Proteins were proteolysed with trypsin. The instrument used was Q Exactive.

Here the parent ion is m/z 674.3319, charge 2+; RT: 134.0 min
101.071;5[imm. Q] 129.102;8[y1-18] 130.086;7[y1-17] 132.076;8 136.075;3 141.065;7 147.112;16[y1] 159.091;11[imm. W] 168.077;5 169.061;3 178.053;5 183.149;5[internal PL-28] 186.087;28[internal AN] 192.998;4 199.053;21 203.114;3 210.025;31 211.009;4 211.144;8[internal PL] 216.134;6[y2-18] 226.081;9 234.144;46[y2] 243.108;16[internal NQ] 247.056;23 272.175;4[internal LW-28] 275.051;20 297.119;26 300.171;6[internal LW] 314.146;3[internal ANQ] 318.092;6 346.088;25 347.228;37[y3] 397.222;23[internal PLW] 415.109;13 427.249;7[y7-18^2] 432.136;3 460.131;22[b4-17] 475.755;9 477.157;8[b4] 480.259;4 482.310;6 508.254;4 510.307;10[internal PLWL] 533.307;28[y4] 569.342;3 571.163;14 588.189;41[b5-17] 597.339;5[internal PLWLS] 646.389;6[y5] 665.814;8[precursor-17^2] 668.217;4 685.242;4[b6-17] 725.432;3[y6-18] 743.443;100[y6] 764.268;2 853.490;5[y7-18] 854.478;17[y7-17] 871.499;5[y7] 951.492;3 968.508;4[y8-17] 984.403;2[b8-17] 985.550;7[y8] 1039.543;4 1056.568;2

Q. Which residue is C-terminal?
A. Lysine, written K.

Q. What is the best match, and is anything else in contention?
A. C[+57.0215]MANQPLWLSK, 99%

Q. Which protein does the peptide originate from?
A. Uncharacterized protein (C3747_204g38, A0A2V2W2N4, Trypanosoma cruzi), residues 63 to 73; number of other genes with the same peptide: 3.

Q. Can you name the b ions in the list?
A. b4.

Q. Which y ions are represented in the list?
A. y1, y2, y3, y4, y5, y6, y7 and y8.